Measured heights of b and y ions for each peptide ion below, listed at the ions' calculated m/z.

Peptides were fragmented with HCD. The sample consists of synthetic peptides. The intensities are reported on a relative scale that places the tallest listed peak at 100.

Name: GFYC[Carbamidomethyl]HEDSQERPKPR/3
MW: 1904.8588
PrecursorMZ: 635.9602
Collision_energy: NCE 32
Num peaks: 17
175.12 15 y1
205.10 12 b2
272.17 3 y2
327.21 4 y5++
368.16 10 b3
497.32 11 y4
499.28 45 y8++
556.79 14 y9++
621.32 60 y10++
665.25 3 b5
689.84 100 y11++
769.86 81 y12++
851.39 57 y13++
866.38 2 b14++
909.32 6 b7
997.55 3 y8
1112.58 2 y9

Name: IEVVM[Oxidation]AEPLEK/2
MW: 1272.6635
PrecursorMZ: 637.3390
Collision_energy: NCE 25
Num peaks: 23
147.11 7 y1
243.13 100 b2
276.16 5 y2
342.20 47 b3
389.24 1 y3
417.21 12 y7++
441.27 10 b4
466.74 21 y8++
486.29 40 y4
516.28 37 y9++
580.80 7 y10++
588.31 6 b5
615.33 12 y5
659.34 5 b6
686.37 30 y6
788.39 8 b7
833.41 54 y7
885.44 2 b8
932.48 47 y8
998.52 1 b9
1031.54 40 y9
1127.57 2 b10
1160.59 7 y10

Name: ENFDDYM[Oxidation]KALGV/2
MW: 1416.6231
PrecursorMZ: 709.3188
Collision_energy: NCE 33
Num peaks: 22
118.09 36 y1
175.11 93 y2
244.09 100 b2
288.19 17 y3
359.23 2 y4
391.16 9 b3
487.32 49 y5
506.19 3 b4
530.21 4 b8++
565.73 2 b9++
621.22 8 b5
634.36 21 y6
784.28 8 b6
797.42 18 y7
912.45 14 y8
931.31 10 b7
1027.48 18 y9
1059.41 5 b8
1130.45 26 b9
1174.54 9 y10
1243.53 4 b10
1300.55 3 b11

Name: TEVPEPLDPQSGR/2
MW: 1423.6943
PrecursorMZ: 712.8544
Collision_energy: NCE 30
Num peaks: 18
175.12 2 y1
231.10 100 b2
232.14 2 y2
319.17 2 y3
330.17 18 b3
427.22 2 b4
435.23 75 y8++
499.75 2 y9++
544.28 78 y5
548.28 55 y10++
556.26 2 b5
597.81 19 y11++
659.31 14 y6
772.39 4 y7
869.45 87 y8
998.49 7 y9
1095.54 89 y10
1194.61 3 y11

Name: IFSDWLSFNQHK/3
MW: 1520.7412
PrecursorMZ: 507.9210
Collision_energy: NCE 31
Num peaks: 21
147.11 6 y1
261.16 13 b2
284.17 12 y2
337.17 1 y5++
380.69 5 y6++
412.23 4 y3
437.23 5 y7++
463.22 1 b4
526.27 14 y4
530.27 17 y8++
587.79 9 y9++
631.30 43 y10++
649.30 7 b5
673.34 23 y5
704.84 25 y11++
760.37 100 y6
762.38 1 b6
873.46 44 y7
1059.54 11 y8
1174.56 5 y9
1261.60 1 y10

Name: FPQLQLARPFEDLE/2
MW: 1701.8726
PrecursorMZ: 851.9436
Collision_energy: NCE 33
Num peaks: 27
148.06 26 y1
245.13 58 b2
261.14 25 y2
373.19 74 b3
376.17 2 y3
477.78 5 b8++
486.27 37 b4
505.21 5 y4
526.31 4 b9++
614.33 22 b5
664.36 5 b11++
721.88 55 b12++
727.41 11 b6
749.34 42 y6
778.41 55 y13++
798.45 7 b7
905.44 39 y7
954.55 40 b8
976.47 81 y8
1051.60 3 b9
1089.56 88 y9
1217.62 99 y10
1327.72 6 b11
1330.70 100 y11
1442.74 23 b12
1458.76 48 y12
1555.81 8 y13

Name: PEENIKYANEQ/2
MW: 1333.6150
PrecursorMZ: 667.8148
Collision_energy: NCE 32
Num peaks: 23
147.08 84 y1
227.10 100 b2
276.12 14 y2
356.15 45 b3
390.16 10 y3
437.72 3 b7++
461.20 5 y4
470.19 76 b4
473.24 9 b8++
530.26 3 b9++
583.27 63 b5
594.78 11 b10++
624.26 13 y5
711.37 16 b6
752.36 45 y6
865.44 11 y7
874.43 15 b7
945.47 25 b8
979.48 12 y8
1059.51 12 b9
1108.53 21 y9
1188.55 7 b10
1237.57 11 y10

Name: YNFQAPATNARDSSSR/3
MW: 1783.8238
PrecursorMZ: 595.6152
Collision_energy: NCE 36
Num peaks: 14
175.12 8 y1
278.11 36 b2
425.18 10 b3
436.22 20 y4
446.72 3 y8++
497.24 3 y9++
532.76 6 y10++
551.24 5 y5
581.28 100 y11++
616.80 80 y12++
617.80 8 b11++
680.83 42 y13++
754.37 56 y14++
811.39 14 y15++

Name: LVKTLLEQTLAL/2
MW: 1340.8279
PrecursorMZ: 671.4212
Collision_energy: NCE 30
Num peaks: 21
132.10 46 y1
203.14 100 y2
213.16 34 b2
316.22 11 y3
341.25 9 b3
399.26 19 b7++
417.27 7 y4
442.30 8 b4
463.29 19 b8++
513.81 41 b9++
545.33 6 y5
555.39 20 b5
570.36 9 b10++
668.47 30 b6
674.37 36 y6
797.51 23 b7
925.57 22 b8
1026.62 53 b9
1129.68 10 y10
1139.70 15 b10
1210.74 8 b11

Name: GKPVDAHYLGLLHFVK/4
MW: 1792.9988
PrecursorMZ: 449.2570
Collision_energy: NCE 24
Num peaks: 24
147.11 5 y1
186.12 16 b2
197.13 2 y3++
246.18 1 y2
265.66 1 y4++
353.19 1 b7++
393.25 2 y3
433.25 11 y11+++
463.79 2 y8++
497.27 3 b5
504.62 1 y13+++
519.77 1 b10++
530.31 4 y4
536.97 100 y14+++
545.33 4 y9++
576.31 2 b11++
613.86 1 y10++
632.86 1 b12++
643.39 2 y5
649.37 1 y11++
706.89 10 y12++
756.42 5 y13++
813.50 7 y7
926.58 3 y8

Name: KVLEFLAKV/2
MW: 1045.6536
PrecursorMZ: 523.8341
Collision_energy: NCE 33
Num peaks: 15
118.09 14 y1
228.17 21 b2
246.18 79 y2
317.22 36 y3
341.25 11 b3
430.30 14 y4
470.30 7 b4
577.37 25 y5
617.37 25 b5
706.41 18 y6
730.45 29 b6
801.49 54 b7
819.50 100 y7
918.57 36 y8
929.58 7 b8

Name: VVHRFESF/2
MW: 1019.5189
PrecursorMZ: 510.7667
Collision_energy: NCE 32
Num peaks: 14
166.09 27 y1
199.14 12 b2
253.12 16 y2
336.20 5 b3
384.71 10 b6++
411.70 77 y6++
428.23 7 b7++
461.23 26 y7++
492.30 5 b4
685.33 26 y5
768.42 12 b6
822.39 100 y6
855.45 5 b7
921.46 19 y7

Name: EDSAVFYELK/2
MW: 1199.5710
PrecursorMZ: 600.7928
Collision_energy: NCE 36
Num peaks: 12
147.11 25 y1
245.08 25 b2
260.20 68 y2
332.11 9 b3
389.24 29 y3
403.15 5 b4
552.30 55 y4
699.37 100 y5
798.44 43 y6
869.48 12 y7
956.51 16 y8
1071.54 4 y9